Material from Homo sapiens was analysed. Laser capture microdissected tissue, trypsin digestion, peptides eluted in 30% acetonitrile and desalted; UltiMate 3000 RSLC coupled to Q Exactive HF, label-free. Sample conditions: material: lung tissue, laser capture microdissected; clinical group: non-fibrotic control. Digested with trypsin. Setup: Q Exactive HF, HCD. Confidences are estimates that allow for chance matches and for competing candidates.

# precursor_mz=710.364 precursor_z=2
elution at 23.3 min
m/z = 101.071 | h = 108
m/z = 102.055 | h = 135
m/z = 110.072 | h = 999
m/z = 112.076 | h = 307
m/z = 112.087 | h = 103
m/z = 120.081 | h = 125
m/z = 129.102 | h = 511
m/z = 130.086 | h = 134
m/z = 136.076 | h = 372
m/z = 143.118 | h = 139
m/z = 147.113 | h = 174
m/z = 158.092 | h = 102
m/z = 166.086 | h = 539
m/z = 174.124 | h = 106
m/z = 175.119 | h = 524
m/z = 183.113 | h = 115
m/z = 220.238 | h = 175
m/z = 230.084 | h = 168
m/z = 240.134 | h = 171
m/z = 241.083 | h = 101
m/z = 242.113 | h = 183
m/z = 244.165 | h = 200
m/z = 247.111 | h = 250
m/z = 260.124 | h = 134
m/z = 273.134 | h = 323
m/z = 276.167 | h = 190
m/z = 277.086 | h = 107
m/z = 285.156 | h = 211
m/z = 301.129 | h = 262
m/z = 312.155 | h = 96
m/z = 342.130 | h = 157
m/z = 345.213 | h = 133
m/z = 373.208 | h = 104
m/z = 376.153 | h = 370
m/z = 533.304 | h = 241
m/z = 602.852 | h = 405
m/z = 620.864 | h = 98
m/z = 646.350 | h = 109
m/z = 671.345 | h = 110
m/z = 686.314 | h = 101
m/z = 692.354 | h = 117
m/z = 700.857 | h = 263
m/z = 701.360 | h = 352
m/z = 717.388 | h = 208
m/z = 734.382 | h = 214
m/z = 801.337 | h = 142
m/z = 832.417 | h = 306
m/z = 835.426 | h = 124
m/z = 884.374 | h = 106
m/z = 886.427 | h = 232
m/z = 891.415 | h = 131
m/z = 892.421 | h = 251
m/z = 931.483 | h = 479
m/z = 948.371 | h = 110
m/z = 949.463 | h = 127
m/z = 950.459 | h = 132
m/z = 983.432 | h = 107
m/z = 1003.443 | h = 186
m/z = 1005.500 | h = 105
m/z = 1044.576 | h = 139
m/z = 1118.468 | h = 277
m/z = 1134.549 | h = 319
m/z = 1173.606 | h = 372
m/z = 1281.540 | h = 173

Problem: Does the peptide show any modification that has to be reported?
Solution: Yes. Reportable: oxidation on M2.

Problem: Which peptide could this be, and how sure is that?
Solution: VM[+15.9949]EIVDADEKVR (firm)

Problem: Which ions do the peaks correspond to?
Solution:
mz,ion
102.055,Imm-E
112.087,Imm-R-NH3
158.092,y1-NH3
175.119,y1
183.113,b2-CH4SO
247.111,b2
312.155,b3-CH4SO
376.153,b3
646.350,y5
701.360,precursor-H2O(2+)
717.388,y6
832.417,y7
931.483,y8
1044.576,y9
1173.606,y10

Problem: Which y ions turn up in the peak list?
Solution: y1, y5, y6, y7, y8, y9 and y10.

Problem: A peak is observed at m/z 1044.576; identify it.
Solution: The ion y9 gives the peak at m/z 1044.576; it corresponds to the last 9 residues (IVDADEKVR), charge 1+.

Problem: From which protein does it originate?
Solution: FACT complex subunit SPT16 (SUPT16H, Q9Y5B9), residues 202 to 213.

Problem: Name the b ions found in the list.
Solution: b2 and b3.